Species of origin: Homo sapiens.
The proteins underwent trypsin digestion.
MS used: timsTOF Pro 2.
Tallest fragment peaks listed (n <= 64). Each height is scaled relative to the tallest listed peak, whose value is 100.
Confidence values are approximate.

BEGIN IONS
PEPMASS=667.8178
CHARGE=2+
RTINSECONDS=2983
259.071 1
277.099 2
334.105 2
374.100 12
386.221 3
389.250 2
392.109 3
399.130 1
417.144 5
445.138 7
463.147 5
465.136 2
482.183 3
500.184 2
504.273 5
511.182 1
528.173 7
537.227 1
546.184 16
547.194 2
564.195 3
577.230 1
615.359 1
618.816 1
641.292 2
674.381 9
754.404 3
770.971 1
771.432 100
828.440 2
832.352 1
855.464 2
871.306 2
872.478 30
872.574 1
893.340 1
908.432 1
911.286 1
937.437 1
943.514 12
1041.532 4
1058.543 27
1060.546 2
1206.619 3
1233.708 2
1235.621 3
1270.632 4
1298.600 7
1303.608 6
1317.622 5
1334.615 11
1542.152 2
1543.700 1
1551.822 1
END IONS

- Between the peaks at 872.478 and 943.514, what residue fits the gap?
  Spacing 71.036 -> alanine (A), residue mass 71.037.

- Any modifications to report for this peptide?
  Yes; oxidation on M2.

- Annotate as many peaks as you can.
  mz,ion
389.250,y_3
504.273,y_4
674.381,y_6
771.432,y_7
386.221,y_7²⁺
872.478,y_8
943.514,y_9
1058.543,y_10
392.109,b_3
463.147,b_4
564.195,b_5
754.404,y_7-NH3
259.071,b_2-H2O
374.100,b_3-H2O
445.138,b_4-H2O
546.184,b_5-H2O
1334.615,parent
334.105,internal-M(ox)DA

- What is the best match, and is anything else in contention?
  EM(ox)DATPGIDLTR (0.99)

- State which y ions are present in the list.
  y3, y4, y6, y7, y8, y9 and y10.

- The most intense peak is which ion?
  It is y_7 at m/z 771.432: the last 7 residues (PGIDLTR), charge 1+.